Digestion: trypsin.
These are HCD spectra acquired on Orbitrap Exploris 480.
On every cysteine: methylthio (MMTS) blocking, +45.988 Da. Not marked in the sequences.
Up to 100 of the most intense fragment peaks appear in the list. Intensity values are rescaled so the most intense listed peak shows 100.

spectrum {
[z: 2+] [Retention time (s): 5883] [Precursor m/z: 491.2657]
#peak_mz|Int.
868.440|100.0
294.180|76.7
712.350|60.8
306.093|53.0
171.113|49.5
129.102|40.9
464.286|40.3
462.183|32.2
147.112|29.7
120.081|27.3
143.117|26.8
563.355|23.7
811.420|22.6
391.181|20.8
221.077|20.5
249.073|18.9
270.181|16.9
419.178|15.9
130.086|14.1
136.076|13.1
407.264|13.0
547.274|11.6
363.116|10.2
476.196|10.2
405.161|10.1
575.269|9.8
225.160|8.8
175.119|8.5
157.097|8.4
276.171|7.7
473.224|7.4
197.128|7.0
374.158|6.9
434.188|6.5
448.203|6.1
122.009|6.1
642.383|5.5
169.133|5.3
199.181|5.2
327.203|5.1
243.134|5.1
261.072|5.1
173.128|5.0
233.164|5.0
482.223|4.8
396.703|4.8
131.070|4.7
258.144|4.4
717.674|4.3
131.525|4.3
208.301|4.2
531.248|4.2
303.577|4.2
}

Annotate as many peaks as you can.
147.11: y1, 294.18: y2, 407.26: y3, 464.29: y4, 563.36: y5, 712.35: y6, 811.42: y7, 868.44: y8, 171.11: b2, 270.18: b3, 419.18: b4, 575.27: b6, 129.10: y1-H2O, 130.09: y1-NH3, 276.17: y2-H2O, 143.12: a2, 391.18: a4, 547.27: a6, 157.10: internal GV, 221.08: internal VC-CO, 249.07: internal VC, 306.09: internal GVC, 405.16: internal GVCV, 120.08: Imm-F

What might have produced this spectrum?
* IGVCVGIFK: 99%

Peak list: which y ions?
y1, y2, y3, y4, y5, y6, y7 and y8.

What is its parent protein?
Ribulose bisphosphate carboxylase/oxygenase activase, chloroplastic (AXG93_3242s1460, A0A176WIP6), residues 314 to 322; number of other genes with the same peptide: 1.

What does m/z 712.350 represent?
m/z 712.350: y6, the last 6 residues (CVGIFK), charge 1+.

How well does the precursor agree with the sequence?
Using the theoretical m/z of 491.2666, one obtains an error of -1.9 ppm.